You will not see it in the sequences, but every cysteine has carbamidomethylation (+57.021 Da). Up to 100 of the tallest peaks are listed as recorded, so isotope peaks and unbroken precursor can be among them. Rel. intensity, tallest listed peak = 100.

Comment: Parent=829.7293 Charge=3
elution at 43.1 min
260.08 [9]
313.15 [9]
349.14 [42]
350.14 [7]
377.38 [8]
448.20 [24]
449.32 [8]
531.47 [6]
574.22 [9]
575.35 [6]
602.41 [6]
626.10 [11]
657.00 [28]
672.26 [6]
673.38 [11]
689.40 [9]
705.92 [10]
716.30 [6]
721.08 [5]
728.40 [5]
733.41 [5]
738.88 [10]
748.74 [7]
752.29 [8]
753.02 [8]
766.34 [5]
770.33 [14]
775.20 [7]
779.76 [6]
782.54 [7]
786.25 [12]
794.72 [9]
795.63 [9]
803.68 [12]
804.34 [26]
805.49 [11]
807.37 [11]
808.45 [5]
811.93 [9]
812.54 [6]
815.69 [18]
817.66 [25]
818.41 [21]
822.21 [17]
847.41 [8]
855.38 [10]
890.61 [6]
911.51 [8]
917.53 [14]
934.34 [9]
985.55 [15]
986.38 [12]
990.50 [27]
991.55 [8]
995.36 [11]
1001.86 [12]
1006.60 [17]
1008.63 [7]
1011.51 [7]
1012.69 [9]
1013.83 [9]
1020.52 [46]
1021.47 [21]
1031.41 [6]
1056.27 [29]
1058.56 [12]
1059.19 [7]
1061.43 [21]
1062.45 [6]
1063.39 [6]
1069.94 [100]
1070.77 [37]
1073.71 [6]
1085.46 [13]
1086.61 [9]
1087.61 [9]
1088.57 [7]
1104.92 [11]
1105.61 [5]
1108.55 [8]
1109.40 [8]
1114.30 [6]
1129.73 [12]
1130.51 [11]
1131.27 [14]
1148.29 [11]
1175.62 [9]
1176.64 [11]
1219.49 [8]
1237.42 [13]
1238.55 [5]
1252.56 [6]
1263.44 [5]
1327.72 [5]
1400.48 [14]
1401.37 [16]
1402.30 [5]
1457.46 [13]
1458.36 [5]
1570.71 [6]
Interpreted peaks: 349.14 = y(3) | 448.20 = y(4) | 689.40 = y(6) | 804.34 = y(7) | 917.53 = y(8) | 626.10 = y(11)(2+) | 782.54 = y(14)(2+) | 847.41 = y(15)(2+) | 911.51 = y(16)(2+) | 990.50 = y(18)(2+) | 1056.27 = y(19)(2+) | 1129.73 = y(20)(2+) | 995.36 = b(9) | 1237.42 = b(11) | 1400.48 = b(12) | 1457.46 = b(13) | 1570.71 = b(14) | 1020.52 = b(18)(2+) | 1069.94 = b(19)(2+) | 672.26 = y(6)-NH3 | 1219.49 = b(11)-H2O | 1011.51 = b(18)-H2O(2+) | 786.25 = b(14)(2+) or y(7)-H2O | 350.14 = y(3) 13C | 449.32 = y(4) 13C | 805.49 = y(7) 13C | 1238.55 = b(11) 13C | 1401.37 = b(12) 13C | 1458.36 = b(13) 13C
Suggested sequence: DNFMSAEEALEYGLIDQIVSSR, 99%
Modifications: none; Formula: C107H167N27O39S; Error: +1.0 ppm; Cleavages seen: 15 of 21; Protein match: ATP-dependent Clp protease proteolytic subunit (clpP, A0AAC9QTI1); Species: Eubacterium limosum; Order not shown by the fragments: D1-N2, S5-A6, L10-E11, Q17-I18, S20-R22

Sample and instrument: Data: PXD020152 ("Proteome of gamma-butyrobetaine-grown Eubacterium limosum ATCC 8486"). Taxonomy: Eubacterium limosum. Cells lysed (RIPA, urea/thiourea), TCA precipitated, reduced, alkylated, trypsin digested; online 2D LC (high-pH C18 in 8 fractions, then low-pH C18) on Orbitrap Fusion, data-dependent MS/MS. Digested with trypsin. The experiment used Orbitrap Fusion as its mass spectrometer. Fragment masses are of low resolution, good to about 0.5 m/z.